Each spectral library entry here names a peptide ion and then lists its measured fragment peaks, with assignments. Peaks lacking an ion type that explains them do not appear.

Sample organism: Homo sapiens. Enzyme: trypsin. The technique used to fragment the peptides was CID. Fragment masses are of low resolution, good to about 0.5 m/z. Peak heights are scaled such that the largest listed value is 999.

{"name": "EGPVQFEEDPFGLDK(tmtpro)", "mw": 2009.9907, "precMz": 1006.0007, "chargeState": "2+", "masses": [365.2, 451.3, 493.3, 566.4, 640.3, 668.3, 736.5, 787.3, 814.9, 899.3, 913.0, 916.3, 980.6, 981.5, 1031.4, 1095.6, 1096.6, 1207.6, 1224.7, 1353.7, 1354.7, 1445.6, 1500.7, 1501.6, 1560.7], "heights": [70, 122, 110, 317, 199, 119, 234, 78, 99, 90, 145, 101, 999, 319, 164, 322, 96, 75, 229, 195, 86, 101, 263, 94, 83], "ann": ["b4-H2O", "y1", "b5-H2O", "y2", "b6-H2O", "y9-H2O²⁺", "y4", "b7", "y11²⁺", "b8-NH3", "y13²⁺", "b8", "y6", "y6 M+1", "b9", "y7", "y7 M+1", "y8-NH3", "y8", "y9", "y9 M+1", "b13", "y10", "y10 M+1", "b14"]}
Estimated confidence: high, 99%